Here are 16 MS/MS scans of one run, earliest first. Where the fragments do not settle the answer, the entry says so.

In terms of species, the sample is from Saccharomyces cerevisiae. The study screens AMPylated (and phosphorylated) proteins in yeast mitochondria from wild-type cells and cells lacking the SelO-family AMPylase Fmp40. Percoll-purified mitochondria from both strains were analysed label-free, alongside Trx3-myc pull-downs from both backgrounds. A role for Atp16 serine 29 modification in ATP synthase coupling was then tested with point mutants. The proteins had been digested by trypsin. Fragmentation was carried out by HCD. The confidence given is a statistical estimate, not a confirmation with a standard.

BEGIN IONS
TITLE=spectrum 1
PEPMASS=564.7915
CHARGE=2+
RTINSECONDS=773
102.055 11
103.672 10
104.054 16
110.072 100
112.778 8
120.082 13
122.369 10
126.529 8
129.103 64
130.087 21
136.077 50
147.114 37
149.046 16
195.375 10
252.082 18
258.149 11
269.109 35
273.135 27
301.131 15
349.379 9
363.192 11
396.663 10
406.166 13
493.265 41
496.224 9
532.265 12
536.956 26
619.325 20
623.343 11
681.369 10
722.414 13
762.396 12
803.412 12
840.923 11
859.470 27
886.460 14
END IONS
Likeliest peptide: MHHVLFSEK selected as M+1 0.99
Calculated mass: 1126.5593 Da | Source protein: MIOREX complex component 3 (MRX3, P38172) | Organism: Saccharomyces cerevisiae
Ion assignments: 102.055 -> E immonium, 104.054 -> M immonium, 110.072 -> H immonium, 120.082 -> F immonium, 129.103 -> y1-H2O, 130.087 -> y1-NH3, 147.114 -> y1, 258.149 -> y2-H2O, 269.109 -> b2, 363.192 -> y3, 406.166 -> b3, 623.343 -> y5, 722.414 -> y6, 859.470 -> y7

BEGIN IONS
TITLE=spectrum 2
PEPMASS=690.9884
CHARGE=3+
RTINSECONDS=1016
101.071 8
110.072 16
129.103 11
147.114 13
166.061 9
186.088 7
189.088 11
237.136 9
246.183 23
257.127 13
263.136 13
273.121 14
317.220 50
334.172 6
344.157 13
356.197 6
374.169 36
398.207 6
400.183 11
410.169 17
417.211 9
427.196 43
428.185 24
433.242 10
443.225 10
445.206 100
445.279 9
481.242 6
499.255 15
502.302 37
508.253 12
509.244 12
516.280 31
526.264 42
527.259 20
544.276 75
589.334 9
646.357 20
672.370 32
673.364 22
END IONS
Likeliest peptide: not identified

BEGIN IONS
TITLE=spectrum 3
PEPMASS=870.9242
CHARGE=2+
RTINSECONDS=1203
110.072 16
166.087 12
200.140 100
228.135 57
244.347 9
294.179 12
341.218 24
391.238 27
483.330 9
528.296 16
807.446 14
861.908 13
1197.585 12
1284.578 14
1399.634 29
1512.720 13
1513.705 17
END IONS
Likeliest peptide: NLIDSSDTQTHHPFK selected as M+1 0.99
Calculated mass: 1738.8275 Da | Source protein: Mitochondrial RNA-splicing protein MRS3 (MRS3, P10566) | Organism: Saccharomyces cerevisiae
Ion assignments: 110.072 -> H immonium, 200.140 -> a2, 228.135 -> b2, 294.179 -> y2, 341.218 -> b3, 391.238 -> y3, 528.296 -> y4, 861.908 -> precursor-NH3^2, 1197.585 -> y10, 1284.578 -> y11, 1399.634 -> y12, 1512.720 -> y13

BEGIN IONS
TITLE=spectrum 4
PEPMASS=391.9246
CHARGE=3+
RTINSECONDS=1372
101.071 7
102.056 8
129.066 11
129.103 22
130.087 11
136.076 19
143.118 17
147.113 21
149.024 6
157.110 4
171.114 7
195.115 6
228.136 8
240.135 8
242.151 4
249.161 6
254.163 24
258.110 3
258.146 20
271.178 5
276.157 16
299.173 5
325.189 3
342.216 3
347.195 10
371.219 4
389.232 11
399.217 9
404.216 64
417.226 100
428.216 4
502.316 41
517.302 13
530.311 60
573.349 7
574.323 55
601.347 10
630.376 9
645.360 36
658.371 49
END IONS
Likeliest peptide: KIFLVAIIGTV 0.35
Ion assignments: 258.146 -> y3-H2O, 276.157 -> y3, 389.232 -> y4, 502.316 -> y5, 573.349 -> y6

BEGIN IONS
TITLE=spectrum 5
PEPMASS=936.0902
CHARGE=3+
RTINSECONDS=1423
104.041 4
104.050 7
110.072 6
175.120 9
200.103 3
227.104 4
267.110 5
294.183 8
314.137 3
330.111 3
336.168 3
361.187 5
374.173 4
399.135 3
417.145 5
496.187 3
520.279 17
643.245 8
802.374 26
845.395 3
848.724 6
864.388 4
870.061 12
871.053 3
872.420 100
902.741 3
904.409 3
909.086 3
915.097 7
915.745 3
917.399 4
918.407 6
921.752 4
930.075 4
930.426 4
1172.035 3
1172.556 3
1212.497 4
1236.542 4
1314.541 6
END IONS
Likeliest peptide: TPHEIQEANSVDMSALKDPQTDADR + a potassium ion in place of a proton (+37.956 Da) (site open) 0.40
Ion assignments: 110.072 -> H immonium, 175.120 -> y1, 336.168 -> b3, 361.187 -> y3, 802.374 -> y7, 917.399 -> y8

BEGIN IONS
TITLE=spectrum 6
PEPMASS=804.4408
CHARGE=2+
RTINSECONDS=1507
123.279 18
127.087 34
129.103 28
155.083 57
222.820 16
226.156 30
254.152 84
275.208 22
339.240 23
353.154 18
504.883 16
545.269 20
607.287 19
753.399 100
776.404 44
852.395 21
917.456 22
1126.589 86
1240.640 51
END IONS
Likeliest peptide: GPVINPLYPHEDKK selected as M+1 0.90
Calculated mass: 1605.8515 Da | Source protein: Glutamyl-tRNA(Gln) amidotransferase subunit A, mitochondrial (HER2, Q03557) | Organism: Saccharomyces cerevisiae
Ion assignments: 127.087 -> a2, 129.103 -> y1-H2O, 155.083 -> b2, 226.156 -> a3, 254.152 -> b3, 275.208 -> y2, 607.287 -> PHEDK internal, 753.399 -> y6, 1126.589 -> y9, 1240.640 -> y10

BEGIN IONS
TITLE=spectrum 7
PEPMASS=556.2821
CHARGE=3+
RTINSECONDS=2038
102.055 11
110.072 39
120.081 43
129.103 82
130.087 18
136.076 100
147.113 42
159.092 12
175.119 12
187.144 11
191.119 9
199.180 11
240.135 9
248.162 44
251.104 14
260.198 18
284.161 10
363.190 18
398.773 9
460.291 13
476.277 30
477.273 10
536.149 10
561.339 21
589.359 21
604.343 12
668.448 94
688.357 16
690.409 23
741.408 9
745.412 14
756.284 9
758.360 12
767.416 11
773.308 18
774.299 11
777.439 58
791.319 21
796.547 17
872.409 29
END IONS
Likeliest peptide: DSNKN[Deamidated]GSSVSTILDTK 0.70; DSN[Deamidated]KNGSSVSTILDTK 0.15
Ion assignments for the first candidate: 129.103 -> y1-H2O, 130.087 -> y1-NH3, 147.113 -> y1, 248.162 -> y2, 363.190 -> y3, 476.277 -> y4, 589.359 -> y5, 690.409 -> y6, 773.308 -> b8-H2O, 774.299 -> b8-NH3, 777.439 -> y7, 791.319 -> b8

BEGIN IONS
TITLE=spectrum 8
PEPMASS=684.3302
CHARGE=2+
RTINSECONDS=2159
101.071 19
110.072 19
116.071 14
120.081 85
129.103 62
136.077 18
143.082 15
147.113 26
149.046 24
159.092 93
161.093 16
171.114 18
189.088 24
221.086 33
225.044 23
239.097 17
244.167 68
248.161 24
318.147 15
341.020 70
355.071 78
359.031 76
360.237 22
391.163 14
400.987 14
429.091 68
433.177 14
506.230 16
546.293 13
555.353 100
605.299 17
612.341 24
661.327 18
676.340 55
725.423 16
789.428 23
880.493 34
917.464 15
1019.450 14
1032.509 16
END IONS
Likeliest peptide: STFN[Deamidated]QIAVM[Oxidation]DPK 0.90; STFNQ[Deamidated]IAVM[Oxidation]DPK 0.10
Calculated mass: 1366.6439 Da | Source protein: Glycerol-3-phosphate dehydrogenase, mitochondrial (GUT2, P32191) | Organism: Saccharomyces cerevisiae
Ion assignments for the first candidate: 101.071 -> Q immonium, 120.081 -> F immonium, 129.103 -> y1-H2O, 147.113 -> y1, 161.093 -> a2, 189.088 -> b2, 244.167 -> y2, 318.147 -> b3-H2O, 391.163 -> FN[Deamidated]Q internal, 433.177 -> b4-H2O, 506.230 -> y4, 605.299 -> y5, 612.341 -> y6-CH4SO, 676.340 -> y6, 725.423 -> y7-CH4SO, 789.428 -> y7, 1032.509 -> y9

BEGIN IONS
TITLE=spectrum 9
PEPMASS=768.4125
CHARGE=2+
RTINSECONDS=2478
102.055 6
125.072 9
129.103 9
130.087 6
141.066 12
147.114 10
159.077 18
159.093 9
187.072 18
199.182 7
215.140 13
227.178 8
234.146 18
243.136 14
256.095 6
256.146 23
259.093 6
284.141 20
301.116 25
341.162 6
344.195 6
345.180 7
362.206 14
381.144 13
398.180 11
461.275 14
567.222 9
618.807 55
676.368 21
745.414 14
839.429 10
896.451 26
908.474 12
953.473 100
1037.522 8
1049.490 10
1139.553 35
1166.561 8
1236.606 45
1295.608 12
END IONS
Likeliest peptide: IILFPHTTEEVSK plus a sodium ion in place of a proton (+21.982 Da), site not determined 0.40
Ion assignments: 102.055 -> E immonium, 129.103 -> y1-H2O, 130.087 -> y1-NH3, 147.114 -> y1, 199.182 -> a2, 227.178 -> b2, 234.146 -> y2, 1049.490 -> y9

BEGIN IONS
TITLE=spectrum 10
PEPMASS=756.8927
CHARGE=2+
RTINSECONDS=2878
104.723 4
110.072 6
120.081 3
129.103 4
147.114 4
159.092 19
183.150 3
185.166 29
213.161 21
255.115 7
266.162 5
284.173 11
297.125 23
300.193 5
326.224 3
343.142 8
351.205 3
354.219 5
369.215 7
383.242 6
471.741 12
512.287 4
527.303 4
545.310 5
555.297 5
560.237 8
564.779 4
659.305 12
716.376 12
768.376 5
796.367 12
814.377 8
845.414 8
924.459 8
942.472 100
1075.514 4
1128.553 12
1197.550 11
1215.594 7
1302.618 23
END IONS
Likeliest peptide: unknown

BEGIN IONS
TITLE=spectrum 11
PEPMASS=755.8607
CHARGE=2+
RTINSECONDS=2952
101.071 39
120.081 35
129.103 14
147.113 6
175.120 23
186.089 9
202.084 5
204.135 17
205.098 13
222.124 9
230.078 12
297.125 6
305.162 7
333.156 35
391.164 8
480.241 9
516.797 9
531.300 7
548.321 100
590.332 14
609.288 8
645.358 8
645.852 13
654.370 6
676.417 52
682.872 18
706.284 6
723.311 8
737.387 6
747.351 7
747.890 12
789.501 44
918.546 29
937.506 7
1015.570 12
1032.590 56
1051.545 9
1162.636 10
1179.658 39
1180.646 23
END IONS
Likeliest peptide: NDTENSIKEFEGK 0.50; NDTENSLKEFEGK 0.50
Ion assignments for the first candidate: 120.081 -> F immonium, 129.103 -> y1-H2O, 147.113 -> y1, 202.084 -> a2, 204.135 -> y2, 230.078 -> b2, 480.241 -> y4, 609.288 -> y5, 737.387 -> y6, 747.351 -> precursor-NH3^2, 937.506 -> y8, 1051.545 -> y9

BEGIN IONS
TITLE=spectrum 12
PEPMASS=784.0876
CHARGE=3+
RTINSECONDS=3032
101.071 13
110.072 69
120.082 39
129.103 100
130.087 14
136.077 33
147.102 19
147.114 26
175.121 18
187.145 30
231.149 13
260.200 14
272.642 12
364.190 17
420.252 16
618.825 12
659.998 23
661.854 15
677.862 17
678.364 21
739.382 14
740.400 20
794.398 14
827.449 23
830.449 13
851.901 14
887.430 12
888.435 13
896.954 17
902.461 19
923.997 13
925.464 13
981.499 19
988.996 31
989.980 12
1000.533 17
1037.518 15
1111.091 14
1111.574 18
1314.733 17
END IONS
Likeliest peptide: KFLDSVHHAGGSIVHEFDIIK selected as M+1 0.90
Calculated mass: 2348.2277 Da | Source protein: Protease B inhibitor 2 (PBI2, P0CT04) | Organism: Saccharomyces cerevisiae
Ion assignments: 110.072 -> H immonium, 120.082 -> F immonium, 129.103 -> y1-H2O, 130.087 -> y1-NH3, 147.114 -> y1, 187.145 -> y3^2, 260.200 -> y2, 618.825 -> b12^2, 827.449 -> b7, 830.449 -> y15^2, 988.996 -> b18^2, 1111.091 -> y20^2, 1314.733 -> y12

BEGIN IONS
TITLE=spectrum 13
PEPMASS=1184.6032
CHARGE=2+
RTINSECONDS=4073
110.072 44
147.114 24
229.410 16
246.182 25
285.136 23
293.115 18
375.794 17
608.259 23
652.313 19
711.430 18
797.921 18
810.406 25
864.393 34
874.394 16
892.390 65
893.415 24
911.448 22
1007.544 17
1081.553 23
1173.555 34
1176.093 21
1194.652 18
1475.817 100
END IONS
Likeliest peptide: EYLSDFHPAIIGLTGTYDQVK selected as M+1 0.90
Calculated mass: 2366.1794 Da | Source protein: Protein SCO2, mitochondrial (SCO2, P38072) | Organism: Saccharomyces cerevisiae
Ion assignments: 110.072 -> H immonium, 147.114 -> y1, 246.182 -> y2, 285.136 -> FH internal, 293.115 -> b2, 608.259 -> b5, 810.406 -> y7, 864.393 -> a7, 892.390 -> b7, 911.448 -> y8, 1081.553 -> y10, 1173.555 -> b10, 1194.652 -> y11, 1475.817 -> y14

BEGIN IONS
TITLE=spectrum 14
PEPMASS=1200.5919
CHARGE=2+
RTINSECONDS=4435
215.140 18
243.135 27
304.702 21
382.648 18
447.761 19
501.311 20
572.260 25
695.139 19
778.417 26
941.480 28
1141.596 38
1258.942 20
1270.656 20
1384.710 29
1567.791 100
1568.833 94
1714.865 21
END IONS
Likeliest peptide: ELVDDIM[Oxidation]PSLESIYNTSTISR selected as M+1 0.90
Calculated mass: 2398.1574 Da | Source protein: Glutamate--tRNA ligase, mitochondrial (MSE1, P48525) | Organism: Saccharomyces cerevisiae
Ion assignments: 215.140 -> a2, 243.135 -> b2, 572.260 -> b5, 778.417 -> y7, 941.480 -> y8, 1141.596 -> y10, 1270.656 -> y11, 1567.791 -> y14, 1714.865 -> y15

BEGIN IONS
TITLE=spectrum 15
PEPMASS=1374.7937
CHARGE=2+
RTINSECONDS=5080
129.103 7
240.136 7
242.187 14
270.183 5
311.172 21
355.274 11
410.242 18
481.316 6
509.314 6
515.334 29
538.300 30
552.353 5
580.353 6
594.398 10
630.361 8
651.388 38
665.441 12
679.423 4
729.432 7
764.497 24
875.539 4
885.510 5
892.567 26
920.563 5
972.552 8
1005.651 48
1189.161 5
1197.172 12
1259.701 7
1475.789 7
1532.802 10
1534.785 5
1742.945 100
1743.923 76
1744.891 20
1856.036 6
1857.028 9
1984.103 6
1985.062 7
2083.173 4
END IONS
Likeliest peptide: LKIPAAAVQIPIGSESSLSGVVDLINR selected as M+1 0.99
Calculated mass: 2746.5593 Da | Source protein: Elongation factor G, mitochondrial (MEF1, P25039) | Organism: Saccharomyces cerevisiae
Ion assignments: 240.136 -> PAA internal, 242.187 -> b2, 311.172 -> PAAA internal, 355.274 -> b3, 410.242 -> PAAAV internal, 515.334 -> y4, 538.300 -> PAAAVQ internal, 594.398 -> b6, 630.361 -> y5, 665.441 -> b7, 729.432 -> y6, 764.497 -> b8, 875.539 -> b9-NH3, 885.510 -> y8, 892.567 -> b9, 972.552 -> y9, 1005.651 -> b10, 1197.172 -> y24^2, 1259.701 -> y12, 1475.789 -> y14, 1532.802 -> y15, 1742.945 -> y17, 1856.036 -> y18, 1857.028 -> y18 M+1, 1984.103 -> y19, 2083.173 -> y20

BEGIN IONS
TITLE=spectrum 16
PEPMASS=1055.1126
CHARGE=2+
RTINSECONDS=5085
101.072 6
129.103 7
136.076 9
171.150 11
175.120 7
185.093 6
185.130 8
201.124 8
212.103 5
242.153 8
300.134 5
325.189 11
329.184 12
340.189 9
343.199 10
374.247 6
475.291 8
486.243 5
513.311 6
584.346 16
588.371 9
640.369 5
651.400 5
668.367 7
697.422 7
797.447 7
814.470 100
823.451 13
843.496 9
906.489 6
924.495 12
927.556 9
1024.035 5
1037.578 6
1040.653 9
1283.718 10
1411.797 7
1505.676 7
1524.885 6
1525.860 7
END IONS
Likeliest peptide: LLVEKNDQQLVKLQNGLR selected as M+1 0.65
Ion assignments: 101.072 -> Q immonium, 175.120 -> y1, 640.369 -> y11-NH3^2, 697.422 -> b6, 927.556 -> y8, 1040.653 -> y9, 1411.797 -> y12, 1525.860 -> y13